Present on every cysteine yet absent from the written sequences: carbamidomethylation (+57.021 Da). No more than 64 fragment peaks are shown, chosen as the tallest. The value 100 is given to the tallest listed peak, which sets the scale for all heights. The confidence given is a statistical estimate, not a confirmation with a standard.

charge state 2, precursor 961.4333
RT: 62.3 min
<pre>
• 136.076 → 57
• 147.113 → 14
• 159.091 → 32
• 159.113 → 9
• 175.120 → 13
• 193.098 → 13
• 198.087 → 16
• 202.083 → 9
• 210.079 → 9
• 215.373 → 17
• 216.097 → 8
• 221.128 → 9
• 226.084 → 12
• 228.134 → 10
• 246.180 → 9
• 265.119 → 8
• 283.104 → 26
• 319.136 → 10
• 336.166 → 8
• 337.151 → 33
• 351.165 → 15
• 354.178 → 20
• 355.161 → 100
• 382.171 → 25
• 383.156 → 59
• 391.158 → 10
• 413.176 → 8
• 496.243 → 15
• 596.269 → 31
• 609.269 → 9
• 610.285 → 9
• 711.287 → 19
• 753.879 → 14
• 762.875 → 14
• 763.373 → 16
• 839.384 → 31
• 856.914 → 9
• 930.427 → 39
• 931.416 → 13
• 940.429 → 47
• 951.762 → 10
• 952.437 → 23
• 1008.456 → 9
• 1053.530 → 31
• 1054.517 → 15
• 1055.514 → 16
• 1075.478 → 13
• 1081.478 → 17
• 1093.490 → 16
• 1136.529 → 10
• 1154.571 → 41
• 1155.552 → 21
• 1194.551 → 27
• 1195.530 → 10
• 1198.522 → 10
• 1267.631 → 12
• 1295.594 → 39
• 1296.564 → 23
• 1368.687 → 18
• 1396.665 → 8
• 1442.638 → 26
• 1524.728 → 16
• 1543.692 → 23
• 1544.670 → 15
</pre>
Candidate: no reliable match
Precursor neutral mass: 1920.852 Da

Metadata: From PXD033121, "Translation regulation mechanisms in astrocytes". The analysed material came from Mus musculus. Digestion enzyme: trypsin. Instrument: Q Exactive HF (fragmentation by HCD).